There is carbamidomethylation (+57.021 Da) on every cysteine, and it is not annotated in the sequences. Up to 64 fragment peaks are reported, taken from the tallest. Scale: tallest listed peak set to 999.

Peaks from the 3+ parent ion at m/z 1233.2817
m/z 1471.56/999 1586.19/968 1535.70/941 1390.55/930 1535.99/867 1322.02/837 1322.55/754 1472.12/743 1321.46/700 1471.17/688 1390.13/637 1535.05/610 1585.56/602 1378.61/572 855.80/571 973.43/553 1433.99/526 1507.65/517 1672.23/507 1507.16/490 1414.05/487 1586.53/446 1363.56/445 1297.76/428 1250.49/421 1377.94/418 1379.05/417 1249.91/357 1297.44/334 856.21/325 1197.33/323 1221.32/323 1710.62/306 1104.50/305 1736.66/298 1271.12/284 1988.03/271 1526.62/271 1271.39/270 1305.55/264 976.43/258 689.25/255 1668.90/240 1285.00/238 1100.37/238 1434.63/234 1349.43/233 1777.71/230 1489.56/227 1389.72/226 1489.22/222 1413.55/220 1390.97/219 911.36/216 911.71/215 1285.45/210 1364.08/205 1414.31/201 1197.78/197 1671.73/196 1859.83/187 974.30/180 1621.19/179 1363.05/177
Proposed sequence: IIETATGADALTFDDVLLQPGHSEVMPGQTNISTR (firm)
PTMs: none | Bond coverage: 18 of 34 | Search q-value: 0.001 | Observed mass: 3696.823 Da | Order taken from the database: D14-V16, P20-V25, P27-R35
Fragment matches:
y19^3+: 689.25
y16^2+: 856.21
y9: 973.43
y9 13C: 974.30
y18^2+: 976.43
y10: 1104.50
y22^2+: 1197.78
y23^2+: 1271.12
b25^2+: 1297.76
y24^2+: 1322.02
b26^2+: 1363.56
y25^2+: 1378.61
y26^2+: 1414.05
y27^2+: 1471.56
y28^2+: 1507.16
y29^2+: 1535.70
y30^2+: 1586.19
y31^2+: 1621.19
y32^2+: 1672.23
y16: 1710.62
y33^2+: 1736.66
b18: 1859.83
b19: 1988.03

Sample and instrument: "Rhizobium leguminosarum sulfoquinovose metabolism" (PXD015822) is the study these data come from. The material is from Rhizobium cf. leguminosarum. Conditions of this sample: material: whole cell lysate; treatment: sulfoquinovose. The digestion used trypsin. For these measurements the instrument was LTQ Orbitrap Elite and fragmentation was done by CID. Fragment m/z values are accurate only to about 0.5.